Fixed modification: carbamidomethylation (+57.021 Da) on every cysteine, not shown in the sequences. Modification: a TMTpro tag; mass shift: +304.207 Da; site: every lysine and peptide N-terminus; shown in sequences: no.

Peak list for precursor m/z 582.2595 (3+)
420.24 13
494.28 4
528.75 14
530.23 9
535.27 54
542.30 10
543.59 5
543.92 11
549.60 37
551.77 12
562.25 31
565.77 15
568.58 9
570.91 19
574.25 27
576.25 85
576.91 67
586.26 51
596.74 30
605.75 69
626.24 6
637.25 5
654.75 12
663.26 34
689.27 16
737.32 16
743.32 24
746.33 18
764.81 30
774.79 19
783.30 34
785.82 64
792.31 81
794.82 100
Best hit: DDYSRDDY[Phospho]RR 0.95
Modified residues: phosphorylation on Y8; Monoisotopic mass: 1743.7538 Da; Precursor error: +1.6 ppm; Share of listed intensity explained: 49%; Bond coverage: 5 of 9; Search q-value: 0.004; Protein match: Eukaryotic translation initiation factor 4B (EIF4B, P23588); Order not shown by the fragments: Y3-D6, Y8-R9
Ion assignments: 420.24 b1+, 528.75 b6++, 535.27 b2+, 549.60 precursor-H3PO4+++, 574.25 y3+, 576.25 precursor-H2O+++, 586.26 b7++, 596.74 y8-H2O++, 605.75 y8++, 654.75 y9-NH3++, 663.26 y9++, 689.27 y4+, 785.82 b9++

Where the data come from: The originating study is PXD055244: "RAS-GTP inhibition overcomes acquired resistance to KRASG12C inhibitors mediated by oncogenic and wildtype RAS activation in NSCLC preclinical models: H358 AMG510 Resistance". The origin of the sample is Homo sapiens. Sample conditions: strain: NCI-H358; material: cells; mixed: parental and AMG510-resistant cells, untreated or AMG510-treated, 3 replicates each. Proteins were cut into peptides with trypsin. The spectra were recorded on Q Exactive.